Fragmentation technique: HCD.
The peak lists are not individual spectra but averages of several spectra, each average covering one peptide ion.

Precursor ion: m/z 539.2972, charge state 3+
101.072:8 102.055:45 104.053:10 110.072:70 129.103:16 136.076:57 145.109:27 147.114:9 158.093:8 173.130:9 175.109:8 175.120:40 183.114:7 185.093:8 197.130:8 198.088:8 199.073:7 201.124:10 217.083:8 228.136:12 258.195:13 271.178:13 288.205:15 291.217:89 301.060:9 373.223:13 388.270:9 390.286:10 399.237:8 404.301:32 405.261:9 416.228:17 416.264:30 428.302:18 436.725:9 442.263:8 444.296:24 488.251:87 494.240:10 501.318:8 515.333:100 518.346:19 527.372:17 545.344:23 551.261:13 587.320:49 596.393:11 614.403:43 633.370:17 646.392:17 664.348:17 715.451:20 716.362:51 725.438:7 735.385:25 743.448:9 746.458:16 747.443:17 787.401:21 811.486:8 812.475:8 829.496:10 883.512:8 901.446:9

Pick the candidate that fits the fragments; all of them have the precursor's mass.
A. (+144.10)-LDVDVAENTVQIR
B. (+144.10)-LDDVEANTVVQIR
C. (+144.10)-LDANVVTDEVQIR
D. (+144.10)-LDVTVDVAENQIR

(B)
How many b and y ions match? 7 for A, 14 for B, 6 for C and 6 for D.

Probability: 0.99
Labelled peaks: 515.333 y4 | 488.251 b3 | 716.362 b5 | 587.320 b4 | 102.055 immonium E | 614.403 y5 | 175.120 y1 | 416.264 y3 | 145.109 intact tag | 787.401 b6 | 715.451 y6 | 288.205 y2 | 258.195 b1 | 373.223 b2 | 271.178 y2-NH3 | 228.136 int. VQ | 201.124 int. TV | 829.496 y7 | 173.130 int. TV-CO | 901.446 b7 | 158.093 y1-NH3 | 883.512 y8-NH3 | 811.486 y7-H2O | 399.237 y3-NH3 | 812.475 y7-NH3 | 101.072 immonium Q | 183.114 int. TV-H2O